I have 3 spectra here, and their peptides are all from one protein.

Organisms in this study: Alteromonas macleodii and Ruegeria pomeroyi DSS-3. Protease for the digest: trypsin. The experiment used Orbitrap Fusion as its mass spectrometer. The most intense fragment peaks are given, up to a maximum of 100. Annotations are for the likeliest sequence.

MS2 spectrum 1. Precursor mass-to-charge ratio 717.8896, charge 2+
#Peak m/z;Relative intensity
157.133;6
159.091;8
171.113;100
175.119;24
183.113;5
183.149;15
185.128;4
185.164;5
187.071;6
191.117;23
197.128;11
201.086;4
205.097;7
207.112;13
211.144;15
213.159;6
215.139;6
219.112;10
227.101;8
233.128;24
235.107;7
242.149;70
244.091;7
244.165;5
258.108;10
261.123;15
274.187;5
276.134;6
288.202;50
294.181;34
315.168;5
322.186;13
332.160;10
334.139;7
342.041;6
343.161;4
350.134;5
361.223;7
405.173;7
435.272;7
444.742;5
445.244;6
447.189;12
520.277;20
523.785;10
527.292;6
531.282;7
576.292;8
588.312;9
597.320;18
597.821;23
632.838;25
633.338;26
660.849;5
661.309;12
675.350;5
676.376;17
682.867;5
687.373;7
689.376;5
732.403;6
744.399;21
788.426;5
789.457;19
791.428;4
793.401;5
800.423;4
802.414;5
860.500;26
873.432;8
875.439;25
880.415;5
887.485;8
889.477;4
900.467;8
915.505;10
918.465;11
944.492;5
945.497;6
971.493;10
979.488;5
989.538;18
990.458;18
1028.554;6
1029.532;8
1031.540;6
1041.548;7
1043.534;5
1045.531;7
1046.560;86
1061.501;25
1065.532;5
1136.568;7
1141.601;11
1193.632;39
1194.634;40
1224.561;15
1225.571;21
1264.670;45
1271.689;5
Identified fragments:
  294.181 y2 +FK
  520.277 y4 +PE
  676.376 y5 +R
  789.457 y6 +L
  860.500 y7 +A
  989.538 y8 +E
  1046.560 y9 +G
  523.785 y9 2+
  1193.632 y10 +F
  597.320 y10 2+
  1264.670 y11 +A
  632.838 y11 2+
  171.113 b2 +AV
  242.149 b3 +A
  915.505 b9
  1141.601 b11 +PE
  1028.554 y9-H2O
  1029.532 y9-NH3
  588.312 y10-H2O 2+
  187.071 internal GE
  191.117 internal AF-CO
  201.086 internal EA
  205.097 internal FG
  219.112 internal AF
  227.101 internal PE
  258.108 internal GEA
  276.134 internal AFG
  334.139 internal FGE
  405.173 internal AFGE
  597.821 y10 2+ M+1
  633.338 y11 2+ M+1
  1194.634 y10 M+1
Proposed peptides:
  AVAFGEALRPEFK 99%
Probable second peptide in the scan: IAHLIQGTGTDPGPTLAQMAR, charge 3, m/z 716.71; its peaks: y1 175.119, b2 185.128, b3 322.186, b4 435.272, y5 576.292, y6 689.376, y9 944.492, y10 1041.548

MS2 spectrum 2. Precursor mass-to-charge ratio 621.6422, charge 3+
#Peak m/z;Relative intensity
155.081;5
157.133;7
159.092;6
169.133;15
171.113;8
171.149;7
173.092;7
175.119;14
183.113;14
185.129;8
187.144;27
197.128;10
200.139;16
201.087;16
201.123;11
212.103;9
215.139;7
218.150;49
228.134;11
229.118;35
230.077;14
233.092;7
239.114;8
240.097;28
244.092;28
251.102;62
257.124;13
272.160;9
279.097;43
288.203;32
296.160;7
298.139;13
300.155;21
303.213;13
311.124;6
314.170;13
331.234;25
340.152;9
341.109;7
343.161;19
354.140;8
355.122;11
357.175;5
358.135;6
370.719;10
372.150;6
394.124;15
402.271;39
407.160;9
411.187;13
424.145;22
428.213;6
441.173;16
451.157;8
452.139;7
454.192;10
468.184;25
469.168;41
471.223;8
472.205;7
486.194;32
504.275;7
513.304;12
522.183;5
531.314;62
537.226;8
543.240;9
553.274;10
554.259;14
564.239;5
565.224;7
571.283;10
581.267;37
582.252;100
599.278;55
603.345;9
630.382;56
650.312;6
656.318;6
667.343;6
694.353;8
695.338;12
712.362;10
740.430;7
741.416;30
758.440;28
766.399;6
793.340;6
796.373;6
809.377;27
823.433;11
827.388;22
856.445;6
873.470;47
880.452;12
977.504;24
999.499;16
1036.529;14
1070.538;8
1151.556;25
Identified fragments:
  218.150 y2 +AK
  331.234 y3 +L
  402.271 y4 +A
  531.314 y5 +E
  630.382 y6 +V
  758.440 y7 +Q
  873.470 y8 +D
  1036.529 y9 +Y
  1151.556 y10 +D
  257.124 b2 +QQ
  372.150 b3 +D
  486.194 b4 +N
  599.278 b5 +L
  712.362 b6 +L
  827.388 b7 +D
  200.139 y2-H2O
  201.123 y2-NH3
  513.304 y5-H2O
  740.430 y7-H2O
  741.416 y7-NH3
  370.719 y7-H2O 2+
  856.445 y8-NH3
  239.114 b2-H2O
  240.097 b2-NH3
  354.140 b3-H2O
  355.122 b3-NH3
  468.184 b4-H2O
  469.168 b4-NH3
  581.267 b5-H2O
  582.252 b5-NH3
  694.353 b6-H2O
  695.338 b6-NH3
  809.377 b7-H2O
  571.283 a5
  157.133 internal AL-CO
  173.092 internal EA-CO
  185.129 internal AL
  201.087 internal EA
  228.134 internal NL
  229.118 internal LD
  230.077 internal DN
  244.092 internal QD
  251.102 internal DY-CO
  279.097 internal DY
  296.160 internal EAL-H2O
  300.155 internal VEA
  314.170 internal EAL
  343.161 internal DNL
  357.175 internal QVE
  358.135 internal QDN
  394.124 internal DYD
  428.213 internal QVEA
  472.205 internal DQVE
  522.183 internal DYDQ
Proposed peptides:
  QQDNLLDYDQVEALAK 99%

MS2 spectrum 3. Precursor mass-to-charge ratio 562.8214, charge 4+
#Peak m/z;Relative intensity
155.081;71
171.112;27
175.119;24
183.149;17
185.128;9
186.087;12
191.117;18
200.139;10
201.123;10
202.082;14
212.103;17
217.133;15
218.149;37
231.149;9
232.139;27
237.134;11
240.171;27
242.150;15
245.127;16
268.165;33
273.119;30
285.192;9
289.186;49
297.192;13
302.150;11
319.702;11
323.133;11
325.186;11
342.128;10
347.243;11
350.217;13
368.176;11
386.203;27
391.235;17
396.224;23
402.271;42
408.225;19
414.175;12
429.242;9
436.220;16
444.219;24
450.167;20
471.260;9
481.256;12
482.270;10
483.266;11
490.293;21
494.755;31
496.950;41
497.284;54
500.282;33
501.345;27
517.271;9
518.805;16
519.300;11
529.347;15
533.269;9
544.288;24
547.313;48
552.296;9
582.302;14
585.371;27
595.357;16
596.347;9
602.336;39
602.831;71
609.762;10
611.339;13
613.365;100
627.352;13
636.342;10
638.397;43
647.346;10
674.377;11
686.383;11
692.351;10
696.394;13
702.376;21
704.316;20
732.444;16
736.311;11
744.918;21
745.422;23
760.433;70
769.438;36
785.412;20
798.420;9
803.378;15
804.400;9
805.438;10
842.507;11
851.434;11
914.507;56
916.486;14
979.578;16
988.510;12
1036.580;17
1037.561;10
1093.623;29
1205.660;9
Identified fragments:
  218.149 y2 +AK
  289.186 y3 +A
  402.271 y4 +I
  501.345 y5 +V
  638.397 y6 +H
  319.702 y6 2+
  769.438 y7 +M
  979.578 y9 +PL
  490.293 y9 2+
  1036.580 y10 +G
  518.805 y10 2+
  1093.623 y11 +G
  547.313 y11 2+
  611.339 y12 2+ +Q
  696.394 y14 2+ +GI
  744.918 y15 2+ +P
  496.950 y15 3+
  674.377 y20 3+
  429.242 b4
  500.282 b5 +A
  613.365 b6 +I
  760.433 b7 +F
  914.507 b9 +PG
  200.139 y2-H2O
  201.123 y2-NH3
  602.831 y12-NH3 2+
  325.186 b3-NH3
  482.270 b5-H2O
  595.357 b6-H2O
  596.347 b6-NH3
  585.371 a6
  732.444 a7
  155.081 internal PG
  171.112 internal GI
  185.128 internal AI
  186.087 internal QG
  202.082 internal NS
  212.103 internal GGP
  217.133 internal FP-CO
  237.134 internal HV
  242.150 internal IQ
  245.127 internal FP
  268.165 internal PGI
  273.119 internal NSA
  302.150 internal FPG
  350.217 internal HVI
  368.176 internal MHV
  386.203 internal NSAI
  396.224 internal PGIQ
  481.256 internal LMHV
  497.284 y15 3+ M+1
  745.422 y15 2+ M+1
Proposed peptides:
  KVNSAIFPGIQGGPLMHVIAAK 99%

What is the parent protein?
Serine hydroxymethyltransferase (glyA1, Q5LPA8, Ruegeria pomeroyi).

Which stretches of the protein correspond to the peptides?
QQDNLLDYDQVEALAK (156-171), KVNSAIFPGIQGGPLMHVIAAK (257-278), AVAFGEALRPEFK (279-291).

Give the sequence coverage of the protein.
Residue count: 51 covered of 431 total (12%).